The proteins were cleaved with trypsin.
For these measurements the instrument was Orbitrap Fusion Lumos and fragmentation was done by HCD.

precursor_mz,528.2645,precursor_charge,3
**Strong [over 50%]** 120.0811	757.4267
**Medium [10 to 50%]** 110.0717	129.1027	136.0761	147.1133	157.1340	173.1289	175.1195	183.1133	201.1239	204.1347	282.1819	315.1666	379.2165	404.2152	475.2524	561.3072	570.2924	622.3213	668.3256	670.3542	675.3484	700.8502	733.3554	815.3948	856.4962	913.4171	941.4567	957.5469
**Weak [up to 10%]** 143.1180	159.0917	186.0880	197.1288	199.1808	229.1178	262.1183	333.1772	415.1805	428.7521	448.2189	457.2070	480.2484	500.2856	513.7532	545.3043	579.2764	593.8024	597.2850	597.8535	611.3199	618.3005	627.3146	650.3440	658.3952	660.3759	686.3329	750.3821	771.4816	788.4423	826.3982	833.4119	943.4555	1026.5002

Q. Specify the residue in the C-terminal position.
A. Lysine [K].

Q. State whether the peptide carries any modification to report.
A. No, there is none to report.

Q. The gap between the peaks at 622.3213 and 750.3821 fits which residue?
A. gap=128.0608; residue=glutamine (Q); residue mass=128.0586

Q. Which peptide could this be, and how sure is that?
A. {"EDLKEAFQFAAEGK": "high"}

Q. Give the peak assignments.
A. 120.0811 is imm. F, 129.1027 is y1-18, 147.1133 is y1, 204.1347 is y2, 315.1666 is y3-18, 333.1772 is y3, 404.2152 is y4, 475.2524 is y5, 597.2850 is b5-18, 622.3213 is y6, 668.3256 is b6-18, 686.3329 is b6, 733.3554 is y7-17, 750.3821 is y7, 815.3948 is b7-18, 833.4119 is b7, 943.4555 is b8-18
Probable co-eluting peptide: VTVPVLWDK [z=2] - 201.1239 is b2, 448.2189 is y3, 561.3072 is y4, 660.3759 is y5, 757.4267 is y6, 856.4962 is y7, 957.5469 is y8